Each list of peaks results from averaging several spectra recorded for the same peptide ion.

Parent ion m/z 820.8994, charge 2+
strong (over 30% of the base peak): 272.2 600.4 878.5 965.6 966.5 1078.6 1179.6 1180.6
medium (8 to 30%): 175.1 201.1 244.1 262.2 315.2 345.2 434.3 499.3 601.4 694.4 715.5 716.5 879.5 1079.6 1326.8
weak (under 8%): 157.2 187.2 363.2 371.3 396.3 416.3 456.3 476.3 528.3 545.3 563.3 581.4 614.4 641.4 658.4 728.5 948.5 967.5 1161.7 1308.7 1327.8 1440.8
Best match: AENFTLSYDTNIPR, 0.99
Matched intensity: 87%; Order not fixed by the main ion series: A1-E2, N11-I12
Fragment annotation:
* 175.1 = y1
* 272.2 = y2
* 499.3 = y4
* 600.4 = y5
* 715.5 = y6
* 878.5 = y7
* 965.6 = y8
* 1078.6 = y9
* 1179.6 = y10
* 1326.8 = y11
* 1440.8 = y12
* 201.1 = b2
* 315.2 = b3
* 563.3 = b5
* 157.2 = y1-H2O
* 948.5 = y8-NH3
* 1161.7 = y10-H2O
* 581.4 = y10-H2O 2+
* 1308.7 = y11-H2O
* 545.3 = b5-H2O
* 658.4 = b6-H2O
* 434.3 = a4
* 601.4 = y5 isotope
* 716.5 = y6 isotope
* 879.5 = y7 isotope
* 966.5 = y8 isotope
* 1079.6 = y9 isotope
* 1180.6 = y10 isotope
* 1327.8 = y11 isotope

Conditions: Organism of origin: Zea mays. Fragmentation by HCD. Expect fragment mass errors of up to 0.5 m/z.